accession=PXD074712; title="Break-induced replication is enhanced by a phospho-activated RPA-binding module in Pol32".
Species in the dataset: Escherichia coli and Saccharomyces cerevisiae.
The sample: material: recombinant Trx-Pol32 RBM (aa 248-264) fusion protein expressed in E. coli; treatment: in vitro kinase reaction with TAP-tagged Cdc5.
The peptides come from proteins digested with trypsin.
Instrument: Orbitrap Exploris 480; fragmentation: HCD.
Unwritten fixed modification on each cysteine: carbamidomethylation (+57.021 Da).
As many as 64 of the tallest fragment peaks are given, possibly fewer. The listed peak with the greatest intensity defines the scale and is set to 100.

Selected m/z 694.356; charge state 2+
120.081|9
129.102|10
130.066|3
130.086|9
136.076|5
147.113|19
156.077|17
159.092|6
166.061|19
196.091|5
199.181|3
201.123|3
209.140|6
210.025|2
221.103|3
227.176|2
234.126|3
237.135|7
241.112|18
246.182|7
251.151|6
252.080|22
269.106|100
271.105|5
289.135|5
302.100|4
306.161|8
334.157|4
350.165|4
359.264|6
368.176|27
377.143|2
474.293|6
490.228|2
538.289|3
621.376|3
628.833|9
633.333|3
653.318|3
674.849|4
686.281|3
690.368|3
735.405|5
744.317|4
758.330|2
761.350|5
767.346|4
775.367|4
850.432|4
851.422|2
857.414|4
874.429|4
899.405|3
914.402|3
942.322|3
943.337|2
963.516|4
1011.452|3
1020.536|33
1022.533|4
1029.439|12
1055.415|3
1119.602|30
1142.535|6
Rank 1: MHVGLDNFDLVK, confident
Intensity explained: 65%; Backbone bonds with an ion: 11 of 11; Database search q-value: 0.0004; Species: Escherichia coli; Observed mass: 1386.697 Da; Specificity: one end was not made by the enzyme; Order not shown by the fragments: none
Explained peaks:
120.081 → Imm-F
129.102 → y1-H2O
130.086 → y1-NH3
147.113 → y1
209.140 → internal HV-CO
237.135 → internal HV
241.112 → a2
246.182 → y2
269.106 → b2
350.165 → b3-H2O
359.264 → y3
368.176 → b3
377.143 → internal DNF
474.293 → y4
490.228 → internal LDNF
538.289 → b5
628.833 → y11^2
653.318 → b6
735.405 → y6
767.346 → b7
850.432 → y7
963.516 → y8
1011.452 → b9-H2O
1020.536 → y9
1029.439 → b9
1119.602 → y10
1142.535 → b10